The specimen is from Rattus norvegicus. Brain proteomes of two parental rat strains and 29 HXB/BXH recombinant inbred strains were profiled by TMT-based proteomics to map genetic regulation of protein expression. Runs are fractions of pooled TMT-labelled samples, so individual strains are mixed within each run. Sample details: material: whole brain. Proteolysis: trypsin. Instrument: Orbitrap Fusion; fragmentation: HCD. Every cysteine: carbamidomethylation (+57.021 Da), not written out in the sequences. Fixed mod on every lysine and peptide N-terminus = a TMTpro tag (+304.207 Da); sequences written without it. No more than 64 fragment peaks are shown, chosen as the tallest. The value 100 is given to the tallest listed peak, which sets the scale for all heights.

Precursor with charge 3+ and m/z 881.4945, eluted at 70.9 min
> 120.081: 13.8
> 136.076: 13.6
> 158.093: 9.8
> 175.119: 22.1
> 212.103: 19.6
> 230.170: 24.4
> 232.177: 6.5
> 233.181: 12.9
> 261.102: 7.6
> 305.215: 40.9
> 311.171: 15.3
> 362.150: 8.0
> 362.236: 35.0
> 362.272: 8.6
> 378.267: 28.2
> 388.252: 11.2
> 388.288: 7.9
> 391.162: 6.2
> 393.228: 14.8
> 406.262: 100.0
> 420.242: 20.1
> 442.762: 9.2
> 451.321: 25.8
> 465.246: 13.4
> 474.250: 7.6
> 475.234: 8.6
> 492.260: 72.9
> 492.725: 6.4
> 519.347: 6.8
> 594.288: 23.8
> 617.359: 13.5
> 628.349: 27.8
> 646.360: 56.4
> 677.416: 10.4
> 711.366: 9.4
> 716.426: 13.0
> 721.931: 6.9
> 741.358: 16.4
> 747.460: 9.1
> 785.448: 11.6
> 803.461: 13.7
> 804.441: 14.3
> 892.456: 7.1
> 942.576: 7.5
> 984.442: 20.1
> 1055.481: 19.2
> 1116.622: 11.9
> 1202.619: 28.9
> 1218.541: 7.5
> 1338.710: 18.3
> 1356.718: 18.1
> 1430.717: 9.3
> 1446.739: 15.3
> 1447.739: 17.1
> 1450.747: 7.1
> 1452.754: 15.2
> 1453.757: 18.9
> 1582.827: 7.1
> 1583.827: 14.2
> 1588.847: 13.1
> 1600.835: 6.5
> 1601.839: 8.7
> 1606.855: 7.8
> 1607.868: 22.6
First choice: CEFQDAYVLLSEKK 0.99
PTMs: only the fixed ones
Theoretical neutral mass: 2641.4607 Da
Precursor error: +0.4 ppm
Explained intensity: 18%
Bond coverage: 7 of 13
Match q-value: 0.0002
Neutral mass: 2641.462 Da
Stretches of unproven order: Q4-D5, V8-K13
Peak assignments: 120.081 imm F, 136.076 imm Y, 305.215 cleaved tag, 451.321 y1, 465.246 b1, 594.288 b2, 741.358 b3, 984.442 b5, 1055.481 b6, 1218.541 b7